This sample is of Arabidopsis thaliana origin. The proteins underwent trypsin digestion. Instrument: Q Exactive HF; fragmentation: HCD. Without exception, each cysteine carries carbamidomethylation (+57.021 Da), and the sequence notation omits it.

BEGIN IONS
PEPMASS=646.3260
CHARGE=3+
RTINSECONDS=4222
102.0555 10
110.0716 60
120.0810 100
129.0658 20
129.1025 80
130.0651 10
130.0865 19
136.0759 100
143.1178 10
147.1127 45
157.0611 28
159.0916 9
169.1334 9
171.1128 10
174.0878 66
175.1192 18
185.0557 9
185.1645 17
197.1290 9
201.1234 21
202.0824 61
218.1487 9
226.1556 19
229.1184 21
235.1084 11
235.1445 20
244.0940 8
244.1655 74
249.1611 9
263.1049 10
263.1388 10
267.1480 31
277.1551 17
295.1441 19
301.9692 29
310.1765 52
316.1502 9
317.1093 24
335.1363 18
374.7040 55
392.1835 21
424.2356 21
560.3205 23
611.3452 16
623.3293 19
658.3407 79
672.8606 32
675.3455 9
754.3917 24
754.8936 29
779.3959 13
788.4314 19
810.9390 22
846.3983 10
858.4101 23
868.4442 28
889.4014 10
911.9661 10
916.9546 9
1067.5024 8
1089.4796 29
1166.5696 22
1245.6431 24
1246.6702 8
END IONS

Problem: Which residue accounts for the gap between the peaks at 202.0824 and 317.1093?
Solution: Difference 115.0269, in line with aspartate (D) (residue mass 115.0269).

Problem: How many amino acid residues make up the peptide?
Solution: 16 amino acid residues.

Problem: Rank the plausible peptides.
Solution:
1. NSDLYVEEAKLDHIYK [0.99]

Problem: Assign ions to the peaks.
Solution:
102.0555: immonium E
110.0716: immonium H
129.1025: y1-H2O
130.0865: y1-NH3
136.0759: immonium Y
147.1127: y1
174.0878: a2
185.0557: b2-NH3
202.0824: b2
310.1765: y2
316.1502: internal SDL
317.1093: b3
392.1835: internal DLY
560.3205: y4
623.3293: y10++
672.8606: y11++
675.3455: y5
754.3917: y12++
754.8936: y12++ M+1
788.4314: y6
810.9390: y13++
868.4442: y14++
911.9661: y15++
1245.6431: y10

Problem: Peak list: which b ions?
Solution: b2 and b3.

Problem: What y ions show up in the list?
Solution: y1, y2, y4, y5, y6, y10, y11, y12, y13, y14 and y15.